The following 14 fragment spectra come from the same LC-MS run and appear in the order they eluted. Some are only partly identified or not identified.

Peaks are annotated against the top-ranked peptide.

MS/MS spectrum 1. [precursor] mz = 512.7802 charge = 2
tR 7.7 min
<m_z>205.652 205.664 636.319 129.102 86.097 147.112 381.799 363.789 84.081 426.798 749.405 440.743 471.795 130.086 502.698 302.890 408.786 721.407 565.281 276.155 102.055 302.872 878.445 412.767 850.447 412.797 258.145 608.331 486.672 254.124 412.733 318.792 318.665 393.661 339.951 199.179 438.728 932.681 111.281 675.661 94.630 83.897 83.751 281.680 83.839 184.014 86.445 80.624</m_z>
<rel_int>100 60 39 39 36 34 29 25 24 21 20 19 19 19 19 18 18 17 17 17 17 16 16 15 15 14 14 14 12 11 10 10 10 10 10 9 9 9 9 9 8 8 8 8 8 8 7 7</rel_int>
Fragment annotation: none
Top hit: unknown

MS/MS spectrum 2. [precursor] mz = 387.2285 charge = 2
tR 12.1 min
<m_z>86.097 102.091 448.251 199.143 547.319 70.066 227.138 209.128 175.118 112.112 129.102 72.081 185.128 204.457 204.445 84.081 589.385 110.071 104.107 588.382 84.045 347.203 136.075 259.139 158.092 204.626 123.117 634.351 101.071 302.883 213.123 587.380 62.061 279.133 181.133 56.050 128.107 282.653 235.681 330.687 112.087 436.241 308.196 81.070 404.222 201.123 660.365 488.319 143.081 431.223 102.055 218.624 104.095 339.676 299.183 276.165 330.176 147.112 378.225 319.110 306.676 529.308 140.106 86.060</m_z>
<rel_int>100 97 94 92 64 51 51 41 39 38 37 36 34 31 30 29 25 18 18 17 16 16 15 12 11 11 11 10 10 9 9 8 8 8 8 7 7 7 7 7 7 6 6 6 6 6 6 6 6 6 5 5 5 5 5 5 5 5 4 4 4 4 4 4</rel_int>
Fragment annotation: y1 = 175.12, y2 = 276.17, y3 = 347.20, y4 = 448.25, y5 = 547.32, y6 = 634.35, b1 = 140.11, b2 = 227.14, y1-NH3 = 158.09, y2-NH3 = 259.14, y3-NH3 = 330.18, y4-NH3 = 431.22, y5-H2O = 529.31, b2-H2O = 209.13, b3-H2O = 308.20, a1 = 112.11, a2 = 199.14, prec-H2O 2+ = 378.23, int(VT) = 201.12, imm. V = 72.08, imm. L/I = 86.10, imm. R-NH3 = 112.09
Top hit: [Delta:H(2)C(2)]-LSVTATR (confidence 0.85)
PTMs: an acetaldehyde adduct on the N-terminus

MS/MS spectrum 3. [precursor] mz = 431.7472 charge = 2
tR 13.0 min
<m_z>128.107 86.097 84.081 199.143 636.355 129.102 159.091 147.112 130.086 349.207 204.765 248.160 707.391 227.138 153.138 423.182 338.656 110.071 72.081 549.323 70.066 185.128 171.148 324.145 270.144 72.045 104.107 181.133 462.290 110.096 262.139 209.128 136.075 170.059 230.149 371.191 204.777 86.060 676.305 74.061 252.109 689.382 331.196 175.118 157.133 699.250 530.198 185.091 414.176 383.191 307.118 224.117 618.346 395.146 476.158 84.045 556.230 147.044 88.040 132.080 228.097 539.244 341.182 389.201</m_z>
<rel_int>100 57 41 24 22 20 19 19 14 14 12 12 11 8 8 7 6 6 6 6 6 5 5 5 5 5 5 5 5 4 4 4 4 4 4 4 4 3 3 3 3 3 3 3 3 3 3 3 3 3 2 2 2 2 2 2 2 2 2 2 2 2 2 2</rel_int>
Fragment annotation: y1 = 147.11, y2 = 248.16, y3 = 349.21, y4 = 462.29, y5 = 549.32, y6 = 636.36, y7 = 707.39, b2 = 227.14, y1-H2O = 129.10, y1-NH3 = 130.09, y2-H2O = 230.15, y3-H2O = 331.20, y6-H2O = 618.35, y7-H2O = 689.38, b2-H2O = 209.13, b4-H2O = 383.19, a1 = 128.11, a2 = 199.14, int(SSLT) = 389.20, imm. T = 74.06, imm. K-NH3 = 84.08, imm. L/I = 86.10
Top hit: [Acetyl]-LASSLTTK (confidence 0.90)
PTMs: acetylation on the N-terminus; Protein match: Cytochrome b-c1 complex subunit 2, mitochondrial (Uqcrc2, Q9DB77)

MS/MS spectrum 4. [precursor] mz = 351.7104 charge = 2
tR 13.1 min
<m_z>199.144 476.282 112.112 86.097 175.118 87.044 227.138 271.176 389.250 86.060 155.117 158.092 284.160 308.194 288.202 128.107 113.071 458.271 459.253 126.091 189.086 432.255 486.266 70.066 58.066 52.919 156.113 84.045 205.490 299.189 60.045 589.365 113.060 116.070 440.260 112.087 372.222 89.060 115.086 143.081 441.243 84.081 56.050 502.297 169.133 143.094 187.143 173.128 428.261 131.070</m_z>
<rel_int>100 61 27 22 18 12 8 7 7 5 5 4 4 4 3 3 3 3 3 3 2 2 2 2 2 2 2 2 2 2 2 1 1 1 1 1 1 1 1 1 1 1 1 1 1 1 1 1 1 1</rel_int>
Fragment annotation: y4 = 389.25, y5 = 476.28, y6 = 589.37, b2 = 227.14, y4-NH3 = 372.22, y5-H2O = 458.27, y5-NH3 = 459.25, a1 = 86.06, a2 = 199.14, imm. S = 60.05, imm. K-NH3 = 84.08, imm. L/I = 86.10
Top hit: [Delta:H(2)C(2)]-SLSGGKK (confidence 0.80)

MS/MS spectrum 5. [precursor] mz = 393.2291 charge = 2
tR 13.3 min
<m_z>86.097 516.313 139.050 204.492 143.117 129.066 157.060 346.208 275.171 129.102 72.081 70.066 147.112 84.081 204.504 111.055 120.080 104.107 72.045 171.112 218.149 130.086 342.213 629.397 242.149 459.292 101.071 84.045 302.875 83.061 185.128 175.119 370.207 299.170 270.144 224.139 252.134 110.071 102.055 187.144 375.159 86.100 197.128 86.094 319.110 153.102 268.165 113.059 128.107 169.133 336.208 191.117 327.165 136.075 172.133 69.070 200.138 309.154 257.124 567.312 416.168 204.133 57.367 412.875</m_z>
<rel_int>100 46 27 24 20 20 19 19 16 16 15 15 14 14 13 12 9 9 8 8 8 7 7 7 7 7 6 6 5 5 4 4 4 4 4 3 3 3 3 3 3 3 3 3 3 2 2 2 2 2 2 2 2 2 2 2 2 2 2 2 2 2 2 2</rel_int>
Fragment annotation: y1 = 147.11, y2 = 218.15, y3 = 275.17, y4 = 346.21, y5 = 459.29, y6 = 516.31, y7 = 629.40, b2 = 157.06, b3 = 270.14, b4 = 327.17, y1-H2O = 129.10, y1-NH3 = 130.09, y2-H2O = 200.14, b2-H2O = 139.05, b3-H2O = 252.13, b4-H2O = 309.15, a1 = 72.05, a2 = 129.07, a3 = 242.15, a4 = 299.17, int(GL-CO) = 143.12, int(GL) = 171.11, int(LA) = 185.13, imm. K-NH3 = 84.08, imm. L/I = 86.10
Top hit: [Acetyl]-GGLGLAGAK (confidence 0.80)

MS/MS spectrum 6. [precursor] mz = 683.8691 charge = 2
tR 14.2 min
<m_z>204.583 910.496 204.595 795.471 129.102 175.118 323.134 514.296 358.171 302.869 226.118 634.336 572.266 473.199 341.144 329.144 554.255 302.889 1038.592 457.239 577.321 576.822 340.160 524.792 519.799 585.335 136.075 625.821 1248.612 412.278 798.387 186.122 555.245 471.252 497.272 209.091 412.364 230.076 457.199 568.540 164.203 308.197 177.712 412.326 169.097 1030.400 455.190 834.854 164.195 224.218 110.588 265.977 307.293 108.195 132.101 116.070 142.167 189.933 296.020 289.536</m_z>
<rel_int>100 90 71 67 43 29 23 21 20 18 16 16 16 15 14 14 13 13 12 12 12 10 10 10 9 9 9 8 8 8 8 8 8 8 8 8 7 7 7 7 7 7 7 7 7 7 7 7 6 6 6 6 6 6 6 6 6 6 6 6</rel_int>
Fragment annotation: y1 = 175.12, y4 = 514.30, y5 = 585.34, y7 = 795.47, y8 = 910.50, y9 = 1038.59, y9 2+ = 519.80, y10 2+ = 576.82, y11 2+ = 634.34, b3 = 329.14, b4 = 457.24, b5 = 572.27, y4-NH3 = 497.27, y11-NH3 2+ = 625.82, b5-H2O = 554.26, b5-NH3 = 555.25, int(N[Deamidated]NK) = 358.17, int(NKDL) = 471.25, int(N[Deamidated]NKD) = 473.20, y10 2+ 13C = 577.32
Top hit: VN[Deamidated]NKDLPAPIER (confidence 0.85); VNN[Deamidated]KDLPAPIER (confidence 0.10)
PTMs: deamidation on N2

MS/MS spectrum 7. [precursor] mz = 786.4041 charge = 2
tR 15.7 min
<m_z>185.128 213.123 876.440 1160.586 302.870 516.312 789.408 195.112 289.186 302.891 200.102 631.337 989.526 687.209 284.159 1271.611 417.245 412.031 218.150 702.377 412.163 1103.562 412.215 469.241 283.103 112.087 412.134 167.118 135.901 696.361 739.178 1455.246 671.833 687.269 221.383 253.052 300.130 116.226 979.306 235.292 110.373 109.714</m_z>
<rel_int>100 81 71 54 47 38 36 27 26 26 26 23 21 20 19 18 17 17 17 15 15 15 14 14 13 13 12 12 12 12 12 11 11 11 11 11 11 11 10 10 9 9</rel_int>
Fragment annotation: y2 = 218.15, y3 = 289.19, y4 = 417.25, y5 = 516.31, y6 = 631.34, y7 = 702.38, y8 = 789.41, y9 = 876.44, y10 = 989.53, y11 = 1103.56, y12 = 1160.59, b2 = 213.12, b3 = 284.16, b4 = 412.22, b5 = 469.24, b7 = 696.36, y13-NH3 = 1271.61, y14-NH3 2+ = 671.83, b2-H2O = 195.11, a2 = 185.13, int(AQ) = 200.10, int(QGN) = 300.13
Top hit: [Acetyl]-AVAQGNLSSADVQAAK (confidence 0.85)
PTMs: acetylation on the N-terminus; Protein match: Cytochrome b-c1 complex subunit 2, mitochondrial (Uqcrc2, Q9DB77)

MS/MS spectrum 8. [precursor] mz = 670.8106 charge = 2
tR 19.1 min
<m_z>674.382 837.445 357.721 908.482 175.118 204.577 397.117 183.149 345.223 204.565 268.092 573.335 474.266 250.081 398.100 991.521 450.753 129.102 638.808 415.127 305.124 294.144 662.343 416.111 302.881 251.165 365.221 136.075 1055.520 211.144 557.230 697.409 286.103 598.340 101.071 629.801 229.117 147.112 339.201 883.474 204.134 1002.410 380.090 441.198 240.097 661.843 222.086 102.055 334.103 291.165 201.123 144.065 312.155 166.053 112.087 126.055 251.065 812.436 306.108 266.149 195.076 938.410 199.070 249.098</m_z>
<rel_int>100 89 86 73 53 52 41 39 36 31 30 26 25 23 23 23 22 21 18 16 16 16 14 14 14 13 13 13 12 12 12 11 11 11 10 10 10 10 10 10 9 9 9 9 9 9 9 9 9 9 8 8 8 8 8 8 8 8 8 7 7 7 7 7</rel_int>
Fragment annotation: y1 = 175.12, y3 = 345.22, y4 = 474.27, y5 = 573.34, y6 = 674.38, y7 = 837.45, y8 = 908.48, y9 = 1055.52, b2 = 286.10, y9-CH4SO = 991.52, b2-H2O = 268.09, b3-H2O = 415.13, b3-NH3 = 416.11, a1 = 144.07, prec-CH4SO 2+ = 638.81, int(TV) = 201.12, int(VE) = 229.12, imm. E = 102.06, imm. R-NH3 = 112.09, imm. Y = 136.08
Top hit: [Acetyl]-ENM[Oxidation]AYTVEGIR (confidence 0.55)

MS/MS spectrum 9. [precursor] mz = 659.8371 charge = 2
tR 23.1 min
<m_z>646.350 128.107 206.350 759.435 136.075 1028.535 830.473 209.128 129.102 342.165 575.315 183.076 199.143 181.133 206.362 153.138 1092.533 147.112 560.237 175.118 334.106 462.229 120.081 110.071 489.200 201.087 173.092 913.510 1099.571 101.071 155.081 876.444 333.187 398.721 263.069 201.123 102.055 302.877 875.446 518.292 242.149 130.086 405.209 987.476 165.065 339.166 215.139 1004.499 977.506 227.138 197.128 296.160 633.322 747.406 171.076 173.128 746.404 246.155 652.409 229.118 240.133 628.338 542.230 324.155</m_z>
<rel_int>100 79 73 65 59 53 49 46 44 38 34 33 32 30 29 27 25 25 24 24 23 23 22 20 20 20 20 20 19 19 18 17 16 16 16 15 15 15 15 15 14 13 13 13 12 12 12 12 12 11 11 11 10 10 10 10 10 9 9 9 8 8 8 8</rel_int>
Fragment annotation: y1 = 175.12, y2 = 246.16, y3 = 333.19, y4 = 462.23, y5 = 575.32, y6 = 646.35, y7 = 759.44, y8 = 830.47, y9 = 977.51, y10 = 1092.53, b2 = 227.14, b3 = 342.17, b4 = 489.20, b5 = 560.24, y6-H2O = 628.34, y9-CH4SO = 913.51, y10-CH4SO = 1028.54, y11-CH4SO = 1099.57, b2-H2O = 209.13, b3-H2O = 324.16, b5-H2O = 542.23, a1 = 128.11, a2 = 199.14, int(DM[Oxidation]) = 263.07, int(ADM[Oxidation]) = 334.11, imm. E = 102.06
Top hit: [Acetyl]-LADM[Oxidation]ALALESAR (confidence 0.80)

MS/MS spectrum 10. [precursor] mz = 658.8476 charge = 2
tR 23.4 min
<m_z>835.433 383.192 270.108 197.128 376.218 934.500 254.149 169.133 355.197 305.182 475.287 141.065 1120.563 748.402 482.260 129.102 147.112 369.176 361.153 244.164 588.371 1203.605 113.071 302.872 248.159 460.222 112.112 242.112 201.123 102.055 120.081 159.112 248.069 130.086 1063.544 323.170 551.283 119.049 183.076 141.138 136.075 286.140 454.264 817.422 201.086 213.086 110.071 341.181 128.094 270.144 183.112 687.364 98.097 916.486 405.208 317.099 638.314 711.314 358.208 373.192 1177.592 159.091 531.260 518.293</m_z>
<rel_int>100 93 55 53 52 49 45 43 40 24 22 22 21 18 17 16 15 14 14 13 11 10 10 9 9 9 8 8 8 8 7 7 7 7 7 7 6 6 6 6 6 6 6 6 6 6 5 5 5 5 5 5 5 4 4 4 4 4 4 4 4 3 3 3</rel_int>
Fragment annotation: y1 = 147.11, y2 = 248.16, y3 = 305.18, y4 = 376.22, y5 = 475.29, y6 = 588.37, y7 = 748.40, y8 = 835.43, y9 = 934.50, y10 = 1063.54, y11 = 1120.56, y12 = 1177.59, b2 = 197.13, b3 = 254.15, b4 = 383.19, b5 = 482.26, y1-H2O = 129.10, y1-NH3 = 130.09, y4-H2O = 358.21, y8-H2O = 817.42, y9-H2O = 916.49, b6-H2O = 551.28, b7-H2O = 711.31, a1 = 112.11, a2 = 169.13, a4 = 355.20, a5 = 454.26, int(SC[Carbamidomethyl]) = 248.07, int(GEV) = 286.14, int(SC[Carbamidomethyl]L) = 361.15, int(C[Carbamidomethyl]LV) = 373.19, int(VSC[Carbamidomethyl]L) = 460.22, imm. E = 102.06
Top hit: [Delta:H(2)C(2)]-LGGEVSC[Carbamidomethyl]LVAGTK (confidence 0.90)
PTMs: an acetaldehyde adduct on the N-terminus and carbamidomethylation on C7; Protein match: Electron transfer flavoprotein subunit alpha, mitochondrial (Etfa, Q99LC5)

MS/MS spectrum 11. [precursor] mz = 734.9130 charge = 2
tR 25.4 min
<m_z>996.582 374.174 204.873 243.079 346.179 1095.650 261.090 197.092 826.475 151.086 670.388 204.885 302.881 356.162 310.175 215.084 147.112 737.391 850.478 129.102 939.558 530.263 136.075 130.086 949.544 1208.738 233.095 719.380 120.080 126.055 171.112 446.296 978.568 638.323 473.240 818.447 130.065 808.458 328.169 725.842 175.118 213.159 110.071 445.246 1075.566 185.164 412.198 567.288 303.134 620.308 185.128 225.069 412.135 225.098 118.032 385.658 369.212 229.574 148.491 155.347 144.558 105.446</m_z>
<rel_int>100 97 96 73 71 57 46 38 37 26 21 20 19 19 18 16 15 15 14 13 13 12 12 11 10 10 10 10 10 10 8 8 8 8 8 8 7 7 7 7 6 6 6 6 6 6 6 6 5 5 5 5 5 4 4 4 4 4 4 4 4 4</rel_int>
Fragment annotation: y1 = 147.11, y4 = 446.30, y6 = 670.39, y8 = 826.48, y9 = 939.56, y10 = 996.58, y11 = 1095.65, y12 = 1208.74, b2 = 261.09, b3 = 374.17, b4 = 473.24, b5 = 530.26, y1-H2O = 129.10, y1-NH3 = 130.09, y8-H2O = 808.46, y10-H2O = 978.57, b2-CH4SO = 197.09, b2-H2O = 243.08, b3-CH4SO = 310.18, b3-H2O = 356.16, a2 = 233.10, a3 = 346.18, a4 = 445.25, int(GL) = 171.11, int(AL) = 185.13, int(LV-CO) = 185.16, int(LV) = 213.16, int(SH) = 225.10, imm. H = 110.07
Top hit: [Acetyl]-M[Oxidation]ALVGLGVSHSVLK (confidence 0.75)

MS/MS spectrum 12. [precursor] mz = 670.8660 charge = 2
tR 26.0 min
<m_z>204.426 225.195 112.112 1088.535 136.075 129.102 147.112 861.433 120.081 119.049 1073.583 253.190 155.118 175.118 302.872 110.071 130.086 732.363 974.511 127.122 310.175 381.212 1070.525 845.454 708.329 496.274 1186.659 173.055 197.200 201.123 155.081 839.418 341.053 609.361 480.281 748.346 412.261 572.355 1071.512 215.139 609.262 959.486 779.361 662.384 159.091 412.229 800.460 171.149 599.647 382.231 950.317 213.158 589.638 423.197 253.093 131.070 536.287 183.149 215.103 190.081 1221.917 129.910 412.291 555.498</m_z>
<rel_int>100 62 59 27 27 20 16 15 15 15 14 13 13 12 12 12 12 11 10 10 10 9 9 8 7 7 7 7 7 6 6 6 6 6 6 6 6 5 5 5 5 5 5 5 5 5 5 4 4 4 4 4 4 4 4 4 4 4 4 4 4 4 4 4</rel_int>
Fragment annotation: y1 = 147.11, y2 = 310.18, y3 = 381.21, y4 = 480.28, y6 = 732.36, y7 = 845.45, y8 = 959.49, y9 = 1088.54, b2 = 253.19, b3 = 382.23, b4 = 496.27, b5 = 609.36, b7 = 861.43, y1-H2O = 129.10, y1-NH3 = 130.09, y9-H2O = 1070.53, y9-NH3 = 1071.51, a1 = 112.11, a2 = 225.20, int(DV) = 215.10, int(HD) = 253.09, int(HDVA) = 423.20, imm. H = 110.07, imm. Y = 136.08
Top hit: [Delta:H(2)C(2)]-IIENLHDVAYK (confidence 0.80)

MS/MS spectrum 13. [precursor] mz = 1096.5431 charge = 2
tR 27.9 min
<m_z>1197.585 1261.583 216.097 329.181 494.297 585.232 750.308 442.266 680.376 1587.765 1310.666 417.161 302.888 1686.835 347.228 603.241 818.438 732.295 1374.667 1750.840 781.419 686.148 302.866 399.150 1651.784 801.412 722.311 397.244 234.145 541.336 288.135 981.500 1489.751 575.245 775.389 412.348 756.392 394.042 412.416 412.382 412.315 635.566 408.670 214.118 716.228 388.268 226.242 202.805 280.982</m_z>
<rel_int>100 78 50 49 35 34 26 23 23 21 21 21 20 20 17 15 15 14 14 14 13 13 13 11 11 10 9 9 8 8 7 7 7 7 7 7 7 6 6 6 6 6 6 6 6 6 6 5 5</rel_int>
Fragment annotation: y6 = 775.39, y10 = 1261.58, y11 = 1374.67, y13 = 1651.78, y14 = 1750.84, b2 = 216.10, b3 = 329.18, b4 = 442.27, b5 = 541.34, b7 = 818.44, y10-CH4SO = 1197.59, y11-CH4SO = 1310.67, y13-CH4SO = 1587.77, y14-CH4SO = 1686.84, b7-NH3 = 801.41
Top hit: TNLIVNYLPQNM[Oxidation]TQEELR (confidence 0.80)

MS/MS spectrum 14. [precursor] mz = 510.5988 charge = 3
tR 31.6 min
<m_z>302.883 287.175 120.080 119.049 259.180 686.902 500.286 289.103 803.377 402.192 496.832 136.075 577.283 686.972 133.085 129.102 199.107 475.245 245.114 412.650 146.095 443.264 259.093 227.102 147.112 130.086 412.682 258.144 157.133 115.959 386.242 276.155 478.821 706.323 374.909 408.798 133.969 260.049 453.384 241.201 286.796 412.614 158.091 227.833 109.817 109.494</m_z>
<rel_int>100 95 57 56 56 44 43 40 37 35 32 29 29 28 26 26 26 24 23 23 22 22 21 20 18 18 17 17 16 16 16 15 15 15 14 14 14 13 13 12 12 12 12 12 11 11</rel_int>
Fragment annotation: y1 = 147.11, y2 = 276.16, y5 = 577.28, y6 = 706.32, y7 = 803.38, y7 2+ = 402.19, b2 = 287.18, b3 = 386.24, b4 = 443.26, b5 = 500.29, y1-H2O = 129.10, y1-NH3 = 130.09, y2-H2O = 258.14, y4-NH3 2+ = 245.11, a2 = 259.18, int(PE-CO) = 199.11, int(PE) = 227.10, int(EE) = 259.09, imm. F = 120.08
Top hit: [Delta:H(2)C(2)]-IFVGGLNPEATEEK (confidence 0.90)
PTMs: an acetaldehyde adduct on the N-terminus; Protein match: Heterogeneous nuclear ribonucleoprotein A/B (Hnrnpab, Q99020)

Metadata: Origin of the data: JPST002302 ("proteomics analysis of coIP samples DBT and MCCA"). The biological material was derived from Mus musculus. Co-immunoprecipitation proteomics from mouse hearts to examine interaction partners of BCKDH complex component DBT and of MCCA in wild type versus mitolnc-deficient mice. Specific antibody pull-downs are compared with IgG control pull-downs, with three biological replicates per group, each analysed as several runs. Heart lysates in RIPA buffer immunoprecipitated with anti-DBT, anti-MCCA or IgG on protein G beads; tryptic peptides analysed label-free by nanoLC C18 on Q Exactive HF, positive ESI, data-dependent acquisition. The sample: genotype: wild type; treatment: IgG control pull-down. The digest was prepared with trypsin. MS/MS fragmentation: HCD.